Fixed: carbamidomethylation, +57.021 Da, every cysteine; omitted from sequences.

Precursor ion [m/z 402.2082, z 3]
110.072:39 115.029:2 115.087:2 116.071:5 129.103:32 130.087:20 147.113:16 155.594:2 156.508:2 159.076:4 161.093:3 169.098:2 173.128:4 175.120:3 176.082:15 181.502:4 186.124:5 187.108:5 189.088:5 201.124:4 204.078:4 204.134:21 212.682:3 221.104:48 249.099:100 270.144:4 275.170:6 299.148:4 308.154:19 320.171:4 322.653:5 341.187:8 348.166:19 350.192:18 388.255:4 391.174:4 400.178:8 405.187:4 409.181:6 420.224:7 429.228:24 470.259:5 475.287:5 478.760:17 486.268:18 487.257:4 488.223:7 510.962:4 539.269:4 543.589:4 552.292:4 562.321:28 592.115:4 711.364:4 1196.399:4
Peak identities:
* 147.11 = y1
* 204.13 = y2
* 275.17 = y3
* 388.26 = y4
* 475.29 = y5
* 562.32 = y6
* 350.19 = y7++
* 429.23 = y9++
* 478.76 = y10++
* 249.10 = b2
* 348.17 = b3
* 405.19 = b4
* 409.18 = b8++
* 129.10 = y1-H2O
* 130.09 = y1-NH3
* 186.12 = y2-H2O
* 187.11 = y2-NH3
* 341.19 = y7-H2O++
* 420.22 = y9-H2O++
* 488.22 = b5-H2O
* 400.18 = b8-H2O++
* 221.10 = a2
* 320.17 = a3
* 159.08 = GT internal
* 173.13 = SL-CO internal
* 201.12 = SL internal
* 110.07 = imm. H
Proposed sequence: (pyro)-QHVGTHSSLAGK
Reliability: confident
Mods: cyclisation to pyroglutamate on the N-terminus; Explained intensity: 76%; Source protein: Alpha-1,3-mannosyl-glycoprotein 4-beta-N-acetylglucosaminyltransferase B (MGAT4B, Q9UQ53); Protein's organism: Homo sapiens; Precursor neutral mass: 1203.603 Da; Order taken from the database: Q1-H2

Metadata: Organism: Homo sapiens. The peptide ions were fragmented by HCD.